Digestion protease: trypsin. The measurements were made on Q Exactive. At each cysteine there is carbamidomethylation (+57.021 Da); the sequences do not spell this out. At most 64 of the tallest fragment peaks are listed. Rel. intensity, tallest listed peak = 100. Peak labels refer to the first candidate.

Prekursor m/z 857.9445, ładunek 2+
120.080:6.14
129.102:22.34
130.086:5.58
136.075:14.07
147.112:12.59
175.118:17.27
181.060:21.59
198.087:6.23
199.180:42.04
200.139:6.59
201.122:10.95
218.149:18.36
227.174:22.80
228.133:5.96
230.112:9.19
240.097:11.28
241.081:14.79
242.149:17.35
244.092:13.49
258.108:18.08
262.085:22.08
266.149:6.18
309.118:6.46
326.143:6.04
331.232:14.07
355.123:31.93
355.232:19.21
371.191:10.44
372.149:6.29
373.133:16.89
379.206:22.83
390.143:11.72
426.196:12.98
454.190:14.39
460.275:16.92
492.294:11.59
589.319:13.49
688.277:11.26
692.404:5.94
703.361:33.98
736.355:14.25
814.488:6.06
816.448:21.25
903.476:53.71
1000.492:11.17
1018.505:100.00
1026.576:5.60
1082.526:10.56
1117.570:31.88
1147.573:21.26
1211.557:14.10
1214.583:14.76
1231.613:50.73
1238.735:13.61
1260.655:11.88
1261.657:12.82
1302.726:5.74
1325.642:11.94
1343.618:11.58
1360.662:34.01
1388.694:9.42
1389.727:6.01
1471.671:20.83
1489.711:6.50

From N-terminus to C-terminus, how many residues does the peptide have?
15 residues in total.

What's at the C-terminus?
It is lysine (K).

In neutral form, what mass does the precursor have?
Using (m/z − 1.00728) × 2, the mass is 1713.874 Da.

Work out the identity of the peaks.
  147.11 y1
  218.15 y2
  331.23 y3
  460.28 y4
  589.32 y5
  703.36 y6
  816.45 y7
  903.48 y8
  1018.51 y9
  1117.57 y10
  1231.61 y11
  1360.66 y12
  227.17 b2
  355.23 b3
  129.10 y1-H2O
  130.09 y1-NH3
  200.14 y2-H2O
  201.12 y2-NH3
  1000.49 y9-H2O
  1214.58 y11-NH3
  1343.62 y12-NH3
  1471.67 y13-NH3
  736.36 y13-NH3 2+
  199.18 a2
  228.13 internal LN
  230.11 internal QE-CO
  240.10 internal QE-H2O
  242.15 internal LQ
  244.09 internal EN
  258.11 internal QE
  355.12 internal NEE-H2O
  371.19 internal LQE
  372.15 internal QEN
  373.13 internal NEE

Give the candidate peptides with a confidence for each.
LLQENVDSLNEEIAK (confident, 99%)

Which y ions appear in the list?
y1, y2, y3, y4, y5, y6, y7, y8, y9, y10, y11 and y12.

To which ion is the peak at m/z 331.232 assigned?
The ion y3 gives the peak at m/z 331.232; it corresponds to the last 3 residues (IAK), charge 1+.

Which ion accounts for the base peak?
At m/z 1018.505 the ion is y9, which denotes the last 9 residues (DSLNEEIAK), charge 1+.